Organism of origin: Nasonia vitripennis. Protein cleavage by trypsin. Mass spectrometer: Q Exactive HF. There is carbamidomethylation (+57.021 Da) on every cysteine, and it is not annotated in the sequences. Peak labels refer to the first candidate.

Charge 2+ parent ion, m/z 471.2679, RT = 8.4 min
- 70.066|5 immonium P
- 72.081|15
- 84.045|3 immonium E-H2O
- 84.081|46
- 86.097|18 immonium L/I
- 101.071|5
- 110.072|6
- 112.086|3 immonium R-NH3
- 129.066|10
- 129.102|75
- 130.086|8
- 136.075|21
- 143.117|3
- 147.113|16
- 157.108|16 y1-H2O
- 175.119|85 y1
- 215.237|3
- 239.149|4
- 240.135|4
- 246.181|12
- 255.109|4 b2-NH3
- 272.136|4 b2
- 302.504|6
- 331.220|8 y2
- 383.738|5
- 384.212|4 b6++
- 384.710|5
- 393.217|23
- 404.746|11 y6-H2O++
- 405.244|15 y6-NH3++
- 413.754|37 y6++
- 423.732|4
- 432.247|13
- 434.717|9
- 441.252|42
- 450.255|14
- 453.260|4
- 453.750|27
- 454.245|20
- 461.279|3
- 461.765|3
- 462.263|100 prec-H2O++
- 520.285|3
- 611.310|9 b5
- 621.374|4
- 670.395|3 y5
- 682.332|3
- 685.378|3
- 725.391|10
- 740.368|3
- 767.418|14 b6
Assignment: DRLPERR
Chance of being right: 0.70
Observed mass: 940.521 Da